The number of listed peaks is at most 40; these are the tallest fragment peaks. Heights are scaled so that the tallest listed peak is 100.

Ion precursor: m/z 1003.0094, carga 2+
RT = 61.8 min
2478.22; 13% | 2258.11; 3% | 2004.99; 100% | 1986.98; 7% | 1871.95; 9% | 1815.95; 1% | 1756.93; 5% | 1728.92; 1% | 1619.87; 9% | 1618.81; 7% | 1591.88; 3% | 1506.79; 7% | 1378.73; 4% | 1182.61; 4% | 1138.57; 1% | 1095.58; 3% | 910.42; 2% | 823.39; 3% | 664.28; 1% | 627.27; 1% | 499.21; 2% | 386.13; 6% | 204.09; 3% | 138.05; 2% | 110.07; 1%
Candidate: IGTDYRLYLSPVQIHDD
Probability: 99%
Mods: none; Formula: C90H137N23O29; Backbone bonds with an ion: 8 of 16; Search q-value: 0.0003; From protein: T-cell surface protein tactile (CD96, Q3MHP9); Position in protein: 209-225; Protein's organism: Bos taurus; Order not fixed by the main ion series: I1-D4, Y5-L9, P11-V12
Marked peaks:
* 386.13 = y3
* 499.21 = y4
* 627.27 = y5
* 823.39 = y7
* 910.42 = y8
* 1618.81 = y13
* 1095.58 = b9
* 1182.61 = b10
* 1378.73 = b12
* 1506.79 = b13
* 1619.87 = b14
* 1756.93 = b15
* 1871.95 = b16
* 1591.88 = a14
* 2004.99 = p
* 110.07 = H immonium

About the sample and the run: The sample was sourced from Bos taurus. The peptides were measured without protease digestion.